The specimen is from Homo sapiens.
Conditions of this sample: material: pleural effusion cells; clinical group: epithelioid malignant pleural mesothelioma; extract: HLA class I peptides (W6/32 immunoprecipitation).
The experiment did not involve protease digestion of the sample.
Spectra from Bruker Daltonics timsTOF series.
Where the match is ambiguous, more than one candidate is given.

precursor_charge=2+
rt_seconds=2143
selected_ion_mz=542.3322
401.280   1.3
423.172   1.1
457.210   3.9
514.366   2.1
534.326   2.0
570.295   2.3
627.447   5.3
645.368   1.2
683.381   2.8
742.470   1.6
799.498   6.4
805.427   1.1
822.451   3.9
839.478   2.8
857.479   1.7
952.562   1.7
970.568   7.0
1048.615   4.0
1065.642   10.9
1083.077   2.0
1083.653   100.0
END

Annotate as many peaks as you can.
- 1083.653: precursor
- 799.498: y7
- 627.447: y5
- 822.451: b7-NH3
- 457.210: b4
- 683.381: b6
- 839.478: b7
- 570.295: b5
- 514.366: y4
- 952.562: b8
- 742.470: y6
- 401.280: y3

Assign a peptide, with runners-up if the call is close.
QRGDLIRIL
Estimated probability: 0.99

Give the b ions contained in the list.
b4, b5, b6, b7 and b8.

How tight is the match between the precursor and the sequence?
Computed m/z 542.3353, giving -5.7 ppm error.